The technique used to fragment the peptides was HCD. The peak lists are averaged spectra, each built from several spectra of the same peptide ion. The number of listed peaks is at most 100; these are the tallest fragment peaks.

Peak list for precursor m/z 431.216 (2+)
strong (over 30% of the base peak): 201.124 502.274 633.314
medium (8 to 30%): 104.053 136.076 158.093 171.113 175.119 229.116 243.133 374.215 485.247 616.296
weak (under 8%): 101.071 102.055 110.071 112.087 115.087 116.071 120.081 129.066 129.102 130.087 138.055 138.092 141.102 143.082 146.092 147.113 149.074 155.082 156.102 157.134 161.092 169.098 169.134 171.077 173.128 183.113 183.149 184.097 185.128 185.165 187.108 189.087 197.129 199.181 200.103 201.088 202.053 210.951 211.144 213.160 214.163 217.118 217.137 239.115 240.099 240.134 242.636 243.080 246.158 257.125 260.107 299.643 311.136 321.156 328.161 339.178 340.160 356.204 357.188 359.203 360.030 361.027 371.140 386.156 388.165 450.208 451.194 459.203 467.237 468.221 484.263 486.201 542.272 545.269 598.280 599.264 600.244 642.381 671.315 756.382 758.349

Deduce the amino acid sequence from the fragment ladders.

From precursor m/z 431.216 and charge 2+, the neutral mass comes to 860.417 Da.

Beginning at water plus a proton (19.018), read the y ions from the C-terminus:
y1 175.119: +156.101 = R
y2 246.158: +71.039 = A
y3 374.215: +128.057 = Q
y4 502.274: +128.059 = Q
y5 633.314: +131.040 = M
From the final y ion to the whole peptide (MH+): 228.11 = possibly D + L/I, or E + V, or M + P (order not shown)

Partial sequence: <228.11>MQQAR.

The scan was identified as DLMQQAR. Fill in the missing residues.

DL accounts for the 228.11 gap (calc. 228.111).
Calculated mass 860.417 Da; observed 860.417 Da.

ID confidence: 99%
Fragment ions:
101.071: imm. Q
104.053: imm. M
112.087: imm. R-NH3
158.093: y1-NH3
175.119: y1
200.103: QA internal
201.124: a2
229.116: b2
246.158: y2
257.125: QQ internal
260.107: MQ internal
328.161: QQA internal
356.204: y3-H2O
357.188: y3-NH3
374.215: y3
388.165: MQQ internal
459.203: MQQA internal
484.263: y4-H2O
485.247: y4-NH3
502.274: y4
633.314: y5